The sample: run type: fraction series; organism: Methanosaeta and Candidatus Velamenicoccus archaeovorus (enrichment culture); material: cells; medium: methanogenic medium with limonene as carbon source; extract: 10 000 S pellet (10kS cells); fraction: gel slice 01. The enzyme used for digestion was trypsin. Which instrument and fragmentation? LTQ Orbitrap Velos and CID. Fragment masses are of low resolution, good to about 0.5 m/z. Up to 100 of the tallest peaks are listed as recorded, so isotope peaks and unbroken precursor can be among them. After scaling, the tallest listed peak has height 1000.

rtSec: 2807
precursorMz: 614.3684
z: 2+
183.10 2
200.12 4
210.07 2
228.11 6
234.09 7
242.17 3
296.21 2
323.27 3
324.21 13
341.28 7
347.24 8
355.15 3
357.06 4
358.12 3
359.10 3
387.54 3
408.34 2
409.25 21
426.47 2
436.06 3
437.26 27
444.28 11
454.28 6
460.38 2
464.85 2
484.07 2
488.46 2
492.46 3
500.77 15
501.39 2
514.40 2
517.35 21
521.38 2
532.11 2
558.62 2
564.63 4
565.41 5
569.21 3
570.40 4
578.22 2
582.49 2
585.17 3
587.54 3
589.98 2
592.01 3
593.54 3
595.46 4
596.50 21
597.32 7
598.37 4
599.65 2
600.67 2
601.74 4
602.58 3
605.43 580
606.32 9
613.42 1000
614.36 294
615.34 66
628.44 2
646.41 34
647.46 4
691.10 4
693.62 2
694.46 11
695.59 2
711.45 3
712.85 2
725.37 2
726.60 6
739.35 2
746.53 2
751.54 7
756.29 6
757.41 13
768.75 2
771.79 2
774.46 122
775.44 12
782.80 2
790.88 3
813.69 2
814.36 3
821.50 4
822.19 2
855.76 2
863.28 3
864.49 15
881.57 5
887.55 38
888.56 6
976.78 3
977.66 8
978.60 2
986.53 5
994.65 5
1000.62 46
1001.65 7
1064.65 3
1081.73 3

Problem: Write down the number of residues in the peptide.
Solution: The peptide is 11 residues long.

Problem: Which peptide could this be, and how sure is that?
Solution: QVLIQEGLLSK, 0.99

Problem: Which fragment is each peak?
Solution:
605.43,precursor-H2O²⁺
774.46,y7
1000.62,y9
887.55,y8
646.41,y6
437.26,b4-NH3
517.35,y5
500.77,y9²⁺
864.49,b8-NH3
757.41,y7-NH3
324.21,b3-NH3
775.44,y7 isotope
1001.65,y9 isotope
888.56,y8 isotope
647.46,y6 isotope

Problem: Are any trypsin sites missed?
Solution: No, none.